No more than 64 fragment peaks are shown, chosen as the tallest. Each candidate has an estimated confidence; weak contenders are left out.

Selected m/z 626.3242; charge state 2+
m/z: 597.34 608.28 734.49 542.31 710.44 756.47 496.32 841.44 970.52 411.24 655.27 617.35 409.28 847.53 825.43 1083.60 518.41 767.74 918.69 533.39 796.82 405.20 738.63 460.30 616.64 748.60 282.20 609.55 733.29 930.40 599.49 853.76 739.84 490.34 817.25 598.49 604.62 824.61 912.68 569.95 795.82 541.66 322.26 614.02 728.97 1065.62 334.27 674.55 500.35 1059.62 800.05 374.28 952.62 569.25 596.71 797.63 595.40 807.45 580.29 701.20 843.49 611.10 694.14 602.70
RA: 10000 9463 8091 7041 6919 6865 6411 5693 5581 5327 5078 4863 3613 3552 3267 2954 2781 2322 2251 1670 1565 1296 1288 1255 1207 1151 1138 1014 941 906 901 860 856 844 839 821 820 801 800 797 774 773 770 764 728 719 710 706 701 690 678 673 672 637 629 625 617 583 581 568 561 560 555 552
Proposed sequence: [Delta:H(2)C(2)]-AAIEMLTSSFR 90%
Mods: an acetaldehyde adduct on the N-terminus | Calculated mass: 1250.6329 Da | Precursor mass error: +0.7 ppm | Share of listed intensity explained: 59% | Bond coverage: 8 of 10 | Organism: Staphylococcus aureus | Residues whose order the peaks leave open: A1-A2, F10-R11
Annotated peaks:
282.20: b3+
322.26: y2+
409.28: y3+
411.24: b4+
496.32: y4+
533.39: y9-H2O++
542.31: b5+
580.29: y5-NH3+
597.34: y5+
598.49: y5+ M+1
617.35: prec-H2O++
655.27: b6+
710.44: y6+
756.47: b7+
825.43: b8-H2O+
841.44: y7+
843.49: b8+
930.40: b9+
952.62: y8-H2O+
970.52: y8+
1059.62: b10-H2O+
1065.62: y9-H2O+
1083.60: y9+

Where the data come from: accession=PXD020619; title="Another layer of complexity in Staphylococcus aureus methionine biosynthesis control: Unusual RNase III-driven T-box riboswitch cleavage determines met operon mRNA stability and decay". The sample material stems from Staphylococcus aureus subsp. aureus str. Newman. Protease used: trypsin. Precursor fragmentation: CID. Expect fragment mass errors of up to 0.5 m/z.